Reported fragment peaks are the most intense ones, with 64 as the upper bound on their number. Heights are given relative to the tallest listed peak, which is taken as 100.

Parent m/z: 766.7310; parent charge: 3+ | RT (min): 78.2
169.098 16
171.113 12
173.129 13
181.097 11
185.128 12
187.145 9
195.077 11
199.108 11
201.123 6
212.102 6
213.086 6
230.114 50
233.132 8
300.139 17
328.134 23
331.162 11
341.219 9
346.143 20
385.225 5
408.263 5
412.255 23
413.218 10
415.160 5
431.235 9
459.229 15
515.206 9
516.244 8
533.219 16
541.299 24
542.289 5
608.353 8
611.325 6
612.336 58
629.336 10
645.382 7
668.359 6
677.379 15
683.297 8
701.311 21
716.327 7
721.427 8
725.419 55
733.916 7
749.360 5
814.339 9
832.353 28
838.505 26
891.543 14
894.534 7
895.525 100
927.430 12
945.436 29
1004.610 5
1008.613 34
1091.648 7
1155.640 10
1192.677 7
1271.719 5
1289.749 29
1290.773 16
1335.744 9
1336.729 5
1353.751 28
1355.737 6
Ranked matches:
1) TQTSDPAMLPTM[Oxidation]IGLLAEAGVR[Label:13C(6)15N(4)] [0.99]
PTMs: oxidation on M12 and a heavy SILAC label on R22
Elemental formula: C91[13C]6H166N22[15N]4O33S2
Precursor mass error: +3.3 ppm
Intensity explained: 82%
Protein's organism: Homo sapiens
Residues whose order the peaks leave open: T1-Q2, S4-D5, P6-A7, P10-T11, G20-V21
Marked peaks:
169.098 16 internal-PA
171.113 12 y3++
173.129 13 unassigned
181.097 11 internal-PT-H2O
185.128 12 y1
187.145 9 unassigned
195.077 11 unassigned
199.108 11 internal-PT
201.123 6 unassigned
212.102 6 b2-H2O
213.086 6 b2-NH3
230.114 50 b2
233.132 8 unassigned
300.139 17 internal-PAM
328.134 23 internal-PTM[Oxidation]-H2O
331.162 11 b3
341.219 9 y3
346.143 20 internal-PTM[Oxidation]
385.225 5 unassigned
408.263 5 unassigned
412.255 23 y4
413.218 10 unassigned
415.160 5 unassigned
431.235 9 internal-M[Oxidation]IGL
459.229 15 internal-LPTM[Oxidation]
515.206 9 b5-H2O
516.244 8 unassigned
533.219 16 b5
541.299 24 y5
542.289 5 unassigned
608.353 8 unassigned
611.325 6 internal-PAMLPT
612.336 58 y6
629.336 10 internal-PTM[Oxidation]IGL
645.382 7 y13-CH4SO++
668.359 6 unassigned
677.379 15 y13++
683.297 8 b7-H2O
701.311 21 b7
716.327 7 unassigned
721.427 8 unassigned
725.419 55 y7
733.916 7 y14++
749.360 5 unassigned
814.339 9 b8-H2O
832.353 28 b8
838.505 26 y8
891.543 14 unassigned
894.534 7 unassigned
895.525 100 y9
927.430 12 b9-H2O
945.436 29 b9
1004.610 5 unassigned
1008.613 34 y10
1091.648 7 y11-CH4SO
1155.640 10 y11
1192.677 7 unassigned
1271.719 5 unassigned
1289.749 29 y13-CH4SO
1290.773 16 unassigned
1335.744 9 y13-H2O
1336.729 5 y13-NH3
1353.751 28 y13
1355.737 6 unassigned

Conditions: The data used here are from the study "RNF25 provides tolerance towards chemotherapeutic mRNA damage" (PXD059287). The sample comes from Homo sapiens. SILAC HAP1 lysates (RIPA, 500 mM NaCl, sonication) pooled 1:1:1, acetone precipitated, trypsin digested; diGly antibody or TiO2 enrichment, SCX fractionation, StageTips; nanoLC C18 55 cm, DDA top15 HCD on Orbitrap. Recorded for this sample: strain: HAP1; material: cells; dose: 5 µM; time: 4 hours; extract: diGly (ubiquitin remnant) peptide enrichment. The digest was prepared with trypsin. The fragmentation method was HCD, and the measurements were made on Q Exactive Plus.